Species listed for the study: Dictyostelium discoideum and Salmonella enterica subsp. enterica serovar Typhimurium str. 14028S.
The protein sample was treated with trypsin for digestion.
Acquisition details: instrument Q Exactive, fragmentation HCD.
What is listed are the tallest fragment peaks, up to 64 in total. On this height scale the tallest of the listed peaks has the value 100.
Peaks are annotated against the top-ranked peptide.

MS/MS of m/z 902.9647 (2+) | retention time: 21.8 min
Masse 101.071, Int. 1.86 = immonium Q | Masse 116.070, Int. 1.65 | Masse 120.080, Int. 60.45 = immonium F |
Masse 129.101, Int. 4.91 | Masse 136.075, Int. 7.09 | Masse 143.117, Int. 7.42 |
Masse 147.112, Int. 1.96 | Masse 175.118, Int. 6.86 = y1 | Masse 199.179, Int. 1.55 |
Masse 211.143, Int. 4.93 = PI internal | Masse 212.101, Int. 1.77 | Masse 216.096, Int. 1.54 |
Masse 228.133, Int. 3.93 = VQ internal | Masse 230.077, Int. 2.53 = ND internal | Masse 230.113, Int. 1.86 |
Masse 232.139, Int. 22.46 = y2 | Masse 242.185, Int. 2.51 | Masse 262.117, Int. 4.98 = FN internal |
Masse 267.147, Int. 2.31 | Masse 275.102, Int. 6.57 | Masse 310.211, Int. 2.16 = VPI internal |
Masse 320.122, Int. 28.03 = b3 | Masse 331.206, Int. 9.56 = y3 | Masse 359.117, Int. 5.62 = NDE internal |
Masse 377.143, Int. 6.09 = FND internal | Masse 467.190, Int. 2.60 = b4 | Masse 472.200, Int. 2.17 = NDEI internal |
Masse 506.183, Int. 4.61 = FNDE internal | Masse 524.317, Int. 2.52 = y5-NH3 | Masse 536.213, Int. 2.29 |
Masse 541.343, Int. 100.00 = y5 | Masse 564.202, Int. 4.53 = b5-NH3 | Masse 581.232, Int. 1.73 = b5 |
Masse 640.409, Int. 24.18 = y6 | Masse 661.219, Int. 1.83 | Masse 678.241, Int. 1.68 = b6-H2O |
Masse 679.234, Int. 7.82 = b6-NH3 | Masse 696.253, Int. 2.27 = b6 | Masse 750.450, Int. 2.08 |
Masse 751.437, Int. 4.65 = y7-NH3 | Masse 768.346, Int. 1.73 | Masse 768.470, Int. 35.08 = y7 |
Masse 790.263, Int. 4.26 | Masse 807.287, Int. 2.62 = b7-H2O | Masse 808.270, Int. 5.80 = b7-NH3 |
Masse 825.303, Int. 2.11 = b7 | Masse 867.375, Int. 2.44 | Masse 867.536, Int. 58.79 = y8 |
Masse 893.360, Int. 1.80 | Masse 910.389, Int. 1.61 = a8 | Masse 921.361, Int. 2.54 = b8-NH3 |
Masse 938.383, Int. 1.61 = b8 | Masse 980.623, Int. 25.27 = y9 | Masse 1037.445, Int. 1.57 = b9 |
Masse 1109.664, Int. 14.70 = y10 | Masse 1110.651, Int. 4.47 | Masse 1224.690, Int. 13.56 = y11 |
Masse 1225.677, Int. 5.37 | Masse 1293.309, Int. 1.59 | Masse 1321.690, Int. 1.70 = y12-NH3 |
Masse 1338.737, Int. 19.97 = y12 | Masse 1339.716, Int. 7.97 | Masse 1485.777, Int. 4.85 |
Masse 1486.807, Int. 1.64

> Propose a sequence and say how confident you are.
  N[Deamidated]GFFNDEIVQVPIVGR, probability 0.95